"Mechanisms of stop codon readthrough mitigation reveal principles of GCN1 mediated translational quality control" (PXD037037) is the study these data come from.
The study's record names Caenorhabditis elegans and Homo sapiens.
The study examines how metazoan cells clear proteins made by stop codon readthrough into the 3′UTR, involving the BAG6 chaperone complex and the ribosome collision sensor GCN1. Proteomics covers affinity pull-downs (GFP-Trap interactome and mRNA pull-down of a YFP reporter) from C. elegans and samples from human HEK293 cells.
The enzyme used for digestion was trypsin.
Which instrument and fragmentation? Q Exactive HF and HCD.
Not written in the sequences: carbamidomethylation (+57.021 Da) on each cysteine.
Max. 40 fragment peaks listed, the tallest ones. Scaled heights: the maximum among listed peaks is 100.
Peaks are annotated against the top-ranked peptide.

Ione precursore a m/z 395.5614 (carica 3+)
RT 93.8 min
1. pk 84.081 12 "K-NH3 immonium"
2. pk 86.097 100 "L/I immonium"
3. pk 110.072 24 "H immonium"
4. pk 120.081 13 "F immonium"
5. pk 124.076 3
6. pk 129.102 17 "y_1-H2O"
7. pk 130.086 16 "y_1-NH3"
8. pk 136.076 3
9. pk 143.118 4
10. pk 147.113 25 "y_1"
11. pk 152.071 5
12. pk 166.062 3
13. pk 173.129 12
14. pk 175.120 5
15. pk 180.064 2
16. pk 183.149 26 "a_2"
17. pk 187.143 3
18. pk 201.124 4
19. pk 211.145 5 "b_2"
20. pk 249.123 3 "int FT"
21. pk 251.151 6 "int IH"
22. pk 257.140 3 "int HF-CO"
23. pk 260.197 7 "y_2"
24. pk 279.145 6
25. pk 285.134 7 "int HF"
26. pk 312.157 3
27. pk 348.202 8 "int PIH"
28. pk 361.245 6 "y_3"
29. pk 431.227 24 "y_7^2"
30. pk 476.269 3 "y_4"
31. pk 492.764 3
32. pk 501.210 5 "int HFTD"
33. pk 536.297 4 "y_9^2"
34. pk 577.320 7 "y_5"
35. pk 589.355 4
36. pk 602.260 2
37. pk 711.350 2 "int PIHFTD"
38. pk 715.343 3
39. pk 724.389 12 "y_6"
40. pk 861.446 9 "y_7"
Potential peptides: {"IPIHFTDTLK": "99%"}
Molecular formula: C56H89N13O15
Calculated monoisotopic mass: 1183.6601 Da
Mass error: +1.9 ppm
Protein match: Putative UDP-glucuronosyltransferase ugt-60 (ugt-60, P34317)
Location: 74-83
Protein's organism: Caenorhabditis elegans
Precursor neutral mass: 1183.662 Da
Stretches of unproven order: none